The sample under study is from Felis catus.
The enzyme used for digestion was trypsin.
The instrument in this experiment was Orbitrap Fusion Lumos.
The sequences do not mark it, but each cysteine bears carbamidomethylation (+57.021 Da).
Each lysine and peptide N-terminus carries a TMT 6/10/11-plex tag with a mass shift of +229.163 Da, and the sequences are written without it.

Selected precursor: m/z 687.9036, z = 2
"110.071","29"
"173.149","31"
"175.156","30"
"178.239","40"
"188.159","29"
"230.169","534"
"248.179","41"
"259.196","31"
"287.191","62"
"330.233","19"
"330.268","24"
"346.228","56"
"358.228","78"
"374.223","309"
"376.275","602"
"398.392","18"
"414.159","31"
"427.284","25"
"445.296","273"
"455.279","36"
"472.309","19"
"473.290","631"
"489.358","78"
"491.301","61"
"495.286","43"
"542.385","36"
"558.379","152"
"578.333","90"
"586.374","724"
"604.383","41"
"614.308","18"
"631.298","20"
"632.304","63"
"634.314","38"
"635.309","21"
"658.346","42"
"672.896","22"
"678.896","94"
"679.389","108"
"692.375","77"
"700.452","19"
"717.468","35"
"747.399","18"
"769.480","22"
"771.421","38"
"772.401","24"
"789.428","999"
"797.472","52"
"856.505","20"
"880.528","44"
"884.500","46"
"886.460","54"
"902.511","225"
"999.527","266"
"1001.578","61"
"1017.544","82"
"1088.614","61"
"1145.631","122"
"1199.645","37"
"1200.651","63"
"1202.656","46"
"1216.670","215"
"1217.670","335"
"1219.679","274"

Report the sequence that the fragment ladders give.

Precursor at m/z 687.9036 and 2+, hence neutral mass 1373.793 Da.

From the C-terminus, the y series, with water plus one proton (19.018) as its origin:
y1 376.275: +357.257 = K(+229.16)
y2 491.301: +115.026 = D
y3 578.333: +87.032 = S
y4 692.375: +114.042 = N
y5 789.428: +97.053 = P
y6 902.511: +113.083 = L/I
y7 1001.578: +99.067 = V
y8 1088.614: +87.036 = S
Remaining mass between the last y ion and MH+: 286.19 = G with the terminal +229.16

b ladder as read from the N-terminus, with a proton (1.007) as the base:
b1 287.191: +286.184 = G with the terminal +229.16
b2 374.223: +87.032 = S
b3 473.290: +99.067 = V
b4 586.374: +113.084 = L/I
b6 797.472: +211.098 = a gap (could be N + P, in either order)
b7 884.500: +87.028 = S
b8 999.527: +115.027 = D
Whole peptide (MH+, less water) minus the last b ion: 357.26 = K(+229.16)

Peptide matched to the spectrum: GSVLPNSDK, computed mass 1373.792 Da. The ladders do not distinguish L from I.

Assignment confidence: 99%
Peak labels: 376.275 y1+; 491.301 y2+; 578.333 y3+; 692.375 y4+; 789.428 y5+; 902.511 y6+; 1001.578 y7+; 1088.614 y8+; 287.191 b1+; 374.223 b2+; 473.290 b3+; 586.374 b4+; 797.472 b6+; 884.500 b7+; 999.527 b8+; 771.421 y5-H2O+; 772.401 y5-NH3+; 455.279 b3-H2O+; 259.196 a1+; 346.228 a2+; 445.296 a3+; 558.379 a4+; 856.505 a7+; 678.896 precursor-H2O++; 679.389 precursor-NH3++; 414.159 int(PNSD); 230.169 whole tag
Likely interfering peptide: QHYIDLK (2+, m/z 687.91): 489.358 y2+; 495.286 b2+; 604.383 y3+; 658.346 b3+; 717.468 y4+; 880.528 y5+; 886.460 b5+